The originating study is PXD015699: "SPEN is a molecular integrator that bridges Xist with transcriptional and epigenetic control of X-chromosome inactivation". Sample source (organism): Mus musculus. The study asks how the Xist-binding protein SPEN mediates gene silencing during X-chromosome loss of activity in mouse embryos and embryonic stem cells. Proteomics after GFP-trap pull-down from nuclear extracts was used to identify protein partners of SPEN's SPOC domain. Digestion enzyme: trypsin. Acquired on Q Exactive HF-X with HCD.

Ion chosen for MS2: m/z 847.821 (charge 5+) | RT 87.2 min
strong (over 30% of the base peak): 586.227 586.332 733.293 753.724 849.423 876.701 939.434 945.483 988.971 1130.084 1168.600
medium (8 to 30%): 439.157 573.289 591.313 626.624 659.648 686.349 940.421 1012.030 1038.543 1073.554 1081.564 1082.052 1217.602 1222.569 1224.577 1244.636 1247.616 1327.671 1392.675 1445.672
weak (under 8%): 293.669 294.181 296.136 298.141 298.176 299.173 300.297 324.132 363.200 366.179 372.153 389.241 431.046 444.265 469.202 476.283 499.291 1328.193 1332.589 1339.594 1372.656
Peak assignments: 389.241 [y3], 444.265 [y7²⁺], 1081.564 [y18²⁺], 1130.084 [y19²⁺], 753.724 [y19³⁺], 324.132 [b3], 439.157 [b4], 586.227 [b5], 733.293 [b6], 1332.589 [b12], 1445.672 [b13], 939.434 [b17²⁺], 626.624 [b17³⁺], 988.971 [b18²⁺], 659.648 [b18³⁺], 499.291 [y4-H2O], 296.136 [a3]
Match: HGEDFFPTSNSLLHGTHVPSSEEIDRMVLDLEKQIEK
Match probability: 0.90
Mods: none; Chemical formula: C185H288N50O62S; Calculated mass: 4234.0641 Da; Matched intensity: 50%; Bonds covered: 11 of 36; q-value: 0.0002; Protein: Pre-mRNA-splicing factor SYF2 (Syf2, Q9D198)